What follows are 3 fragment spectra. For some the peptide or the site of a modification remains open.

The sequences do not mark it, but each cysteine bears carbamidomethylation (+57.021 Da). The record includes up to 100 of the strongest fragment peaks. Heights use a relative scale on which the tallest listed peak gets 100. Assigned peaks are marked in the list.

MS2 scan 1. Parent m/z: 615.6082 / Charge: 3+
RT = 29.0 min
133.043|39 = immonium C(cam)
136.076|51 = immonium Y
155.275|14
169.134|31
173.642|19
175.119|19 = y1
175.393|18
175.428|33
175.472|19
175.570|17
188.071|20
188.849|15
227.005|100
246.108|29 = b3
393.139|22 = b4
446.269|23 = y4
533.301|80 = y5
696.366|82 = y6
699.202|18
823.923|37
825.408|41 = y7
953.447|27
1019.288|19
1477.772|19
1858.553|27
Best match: TSGM[+15.9949]PEICQEYSGTLR, highly likely, 90%

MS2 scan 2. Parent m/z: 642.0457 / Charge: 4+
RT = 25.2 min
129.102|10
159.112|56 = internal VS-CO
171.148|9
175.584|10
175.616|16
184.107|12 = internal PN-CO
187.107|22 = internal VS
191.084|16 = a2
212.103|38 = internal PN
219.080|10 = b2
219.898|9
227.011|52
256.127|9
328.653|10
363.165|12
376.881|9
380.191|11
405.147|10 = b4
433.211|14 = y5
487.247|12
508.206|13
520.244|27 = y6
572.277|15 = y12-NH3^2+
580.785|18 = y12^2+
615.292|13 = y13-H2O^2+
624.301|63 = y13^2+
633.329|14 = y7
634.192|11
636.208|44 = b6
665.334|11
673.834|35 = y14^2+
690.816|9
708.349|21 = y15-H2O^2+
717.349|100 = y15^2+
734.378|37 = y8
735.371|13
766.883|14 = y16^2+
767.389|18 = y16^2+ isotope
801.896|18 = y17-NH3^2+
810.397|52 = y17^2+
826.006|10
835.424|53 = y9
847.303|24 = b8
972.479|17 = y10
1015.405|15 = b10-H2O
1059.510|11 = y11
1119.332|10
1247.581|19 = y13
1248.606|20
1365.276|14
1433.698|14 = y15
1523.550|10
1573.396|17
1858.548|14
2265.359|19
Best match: MSGECAPNVSVSVSTSHTTISGGGSR, almost certain, 99%

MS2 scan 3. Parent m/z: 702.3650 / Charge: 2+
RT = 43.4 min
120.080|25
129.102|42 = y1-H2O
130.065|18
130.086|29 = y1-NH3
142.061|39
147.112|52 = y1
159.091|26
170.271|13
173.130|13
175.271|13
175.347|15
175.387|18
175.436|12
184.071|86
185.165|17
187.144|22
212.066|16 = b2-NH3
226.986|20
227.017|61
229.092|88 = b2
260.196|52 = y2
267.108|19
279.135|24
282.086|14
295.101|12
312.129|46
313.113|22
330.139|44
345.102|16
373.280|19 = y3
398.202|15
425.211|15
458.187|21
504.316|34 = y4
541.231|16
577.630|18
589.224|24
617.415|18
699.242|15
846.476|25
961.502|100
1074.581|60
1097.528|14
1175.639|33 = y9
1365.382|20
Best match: NNPRDRM[+15.9949]MLLK, more likely than not, 65%; else NNPRDRMM[+15.9949]LLK, less likely, 15%
These differ only in where the modification sits.

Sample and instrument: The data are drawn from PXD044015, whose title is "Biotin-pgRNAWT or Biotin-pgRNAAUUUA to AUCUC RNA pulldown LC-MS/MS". Sample: Homo sapiens. The study looked for host proteins that bind hepatitis B virus pregenomic RNA (pgRNA) and control its nuclear export. Biotinylated pgRNA (wild type or ARE mutant) on streptavidin beads incubated with cell lysate, eluted with biotin; urea digestion, C18 StageTip desalting; Orbitrap Exploris 480 with FAIMS Pro, DDA proteomics. Sample conditions: material: cell lysate; extract: RNA pulldown eluate (biotinylated pgRNA bait). The proteins underwent trypsin digestion. Spectra were recorded on Orbitrap Exploris 480 using HCD fragmentation.